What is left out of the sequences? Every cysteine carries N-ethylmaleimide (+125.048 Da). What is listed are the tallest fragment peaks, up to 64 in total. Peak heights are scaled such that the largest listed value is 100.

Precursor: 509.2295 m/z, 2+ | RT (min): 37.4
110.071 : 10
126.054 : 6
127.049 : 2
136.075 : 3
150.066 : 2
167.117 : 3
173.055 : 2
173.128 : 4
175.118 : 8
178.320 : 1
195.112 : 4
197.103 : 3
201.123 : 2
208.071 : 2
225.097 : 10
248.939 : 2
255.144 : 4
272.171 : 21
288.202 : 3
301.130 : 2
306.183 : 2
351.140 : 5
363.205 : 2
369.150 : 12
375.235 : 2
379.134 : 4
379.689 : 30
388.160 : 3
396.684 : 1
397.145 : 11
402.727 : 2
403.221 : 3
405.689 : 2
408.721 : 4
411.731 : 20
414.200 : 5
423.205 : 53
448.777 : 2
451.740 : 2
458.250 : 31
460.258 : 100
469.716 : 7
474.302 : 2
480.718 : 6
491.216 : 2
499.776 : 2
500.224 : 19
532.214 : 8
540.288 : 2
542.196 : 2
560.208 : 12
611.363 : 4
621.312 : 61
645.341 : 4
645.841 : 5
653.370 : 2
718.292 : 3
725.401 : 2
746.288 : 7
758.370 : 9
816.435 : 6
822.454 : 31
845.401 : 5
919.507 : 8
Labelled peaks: immonium H (110.071), immonium Y (136.075), b2 (173.055), y1 (175.118), internal SH-CO (197.103), internal SH (225.097), y2-NH3 (255.144), y2 (272.171), internal HY (301.130), a4 (369.150), b4-H2O (379.134), y5++ (379.689), internal SHY (388.160), b4 (397.145), y6-H2O++ (414.200), y6++ (423.205), y3 (458.250), y7++ (480.718), p-H2O++ (500.224), a5 (532.214), b5-H2O (542.196), b5 (560.208), y4 (621.312), a6 (718.292), b6 (746.288), y5 (758.370), y6 (845.401)
Potential peptides:
  GDSHYWPR - almost certain, 99%
Modifications: none
Formula: C46H60N14O13
Monoisotopic mass: 1016.4464 Da
Precursor mass error: -1.9 ppm
Explained intensity: 57%
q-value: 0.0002
Precursor neutral mass: 1016.444 Da
Specificity: one end was not made by the enzyme

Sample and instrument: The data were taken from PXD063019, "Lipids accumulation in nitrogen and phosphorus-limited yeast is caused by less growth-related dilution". Organisms in this study: Yarrowia lipolytica and Rhodotorula toruloides. The sample: strain: IFO0880; material: cells; method: label-free data-dependent acquisition, Orbitrap Fusion Lumos. The digest was prepared with trypsin. MS2 fragmentation method: HCD.